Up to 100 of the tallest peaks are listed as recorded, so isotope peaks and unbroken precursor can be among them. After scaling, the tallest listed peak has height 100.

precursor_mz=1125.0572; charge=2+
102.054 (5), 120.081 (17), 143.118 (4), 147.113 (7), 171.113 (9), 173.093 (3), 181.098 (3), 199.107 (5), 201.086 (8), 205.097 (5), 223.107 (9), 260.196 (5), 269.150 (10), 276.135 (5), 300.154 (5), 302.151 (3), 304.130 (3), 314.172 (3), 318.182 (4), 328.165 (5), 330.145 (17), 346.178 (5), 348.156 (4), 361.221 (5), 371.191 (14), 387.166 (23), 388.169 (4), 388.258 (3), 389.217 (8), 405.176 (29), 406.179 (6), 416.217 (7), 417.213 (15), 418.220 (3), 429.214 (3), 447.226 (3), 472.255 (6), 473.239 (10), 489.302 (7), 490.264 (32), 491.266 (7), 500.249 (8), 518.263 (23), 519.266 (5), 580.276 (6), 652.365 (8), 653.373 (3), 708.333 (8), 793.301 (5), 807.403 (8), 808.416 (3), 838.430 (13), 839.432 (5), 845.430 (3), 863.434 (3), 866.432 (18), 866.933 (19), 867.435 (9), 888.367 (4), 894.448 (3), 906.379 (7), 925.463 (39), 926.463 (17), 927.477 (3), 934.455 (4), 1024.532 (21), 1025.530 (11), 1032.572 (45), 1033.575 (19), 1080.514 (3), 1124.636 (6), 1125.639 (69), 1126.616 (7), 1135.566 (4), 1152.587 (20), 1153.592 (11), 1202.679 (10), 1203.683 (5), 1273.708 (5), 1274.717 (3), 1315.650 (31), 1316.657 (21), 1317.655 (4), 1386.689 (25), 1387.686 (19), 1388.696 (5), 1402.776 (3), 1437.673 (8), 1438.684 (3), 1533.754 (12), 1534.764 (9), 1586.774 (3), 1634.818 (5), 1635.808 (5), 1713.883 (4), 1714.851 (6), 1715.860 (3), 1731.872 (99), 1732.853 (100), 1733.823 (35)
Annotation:
mz,ion
102.054,a1
120.081,Imm-F
143.118,internal GL-28
147.113,y1
171.113,internal GL
173.093,a2
181.098,internal PT-18
199.107,internal PT
201.086,b2
205.097,internal FG
260.196,y2
276.135,internal AFG
318.182,internal FGL
328.165,internal PTF-18
330.145,b3-18
346.178,internal PTF
348.156,b3
387.166,b4-18
388.169,b4-18 isotope
388.258,y3
389.217,internal AFGL
405.176,b4
406.179,b4 isotope
417.213,internal PTFA
418.220,internal PTFA isotope
489.302,y4
490.264,a5
491.266,a5 isotope
500.249,b5-18
518.263,b5
519.266,b5 isotope
580.276,internal PTFAY
652.365,y5
653.373,y5 isotope
708.333,internal PTFAYQ
838.430,y7
839.432,y7 isotope
863.434,b8
866.432,y15(2+)
866.933,y15(2+) isotope
867.435,y15(2+) 2nd isotope
925.463,y8
926.463,y8 isotope
934.455,b9
1024.532,y9
1025.530,y9 isotope
1135.566,y10-17
1152.587,y10
1153.592,y10 isotope
1315.650,y11
1316.657,y11 isotope
1317.655,y11 2nd isotope
1386.689,y12
1387.686,y12 isotope
1388.696,y12 2nd isotope
1533.754,y13
1534.764,y13 isotope
1634.818,y14
1635.808,y14 isotope
1731.872,y15
Assignment: EAFGLPTFAYQVSGEYTQIK - firm
Modified residues: none | Formula: C105H153N23O32 | Calculated mass: 2248.1052 Da | Mass error: -2.4 ppm | Bond coverage: 17 of 19 | Measured neutral mass: 2248.100 Da | Residues the ladder does not order: E1-A2, G14-E15

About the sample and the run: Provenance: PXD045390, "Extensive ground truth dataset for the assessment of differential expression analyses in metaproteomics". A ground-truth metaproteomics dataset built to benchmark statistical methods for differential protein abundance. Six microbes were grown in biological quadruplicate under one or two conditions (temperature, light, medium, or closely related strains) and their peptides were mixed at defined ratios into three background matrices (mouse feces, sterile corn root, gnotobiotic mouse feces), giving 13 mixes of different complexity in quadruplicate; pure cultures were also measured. Peptides were produced with trypsin as the protease. Fragmentation by HCD; spectra measured on Orbitrap Exploris 480.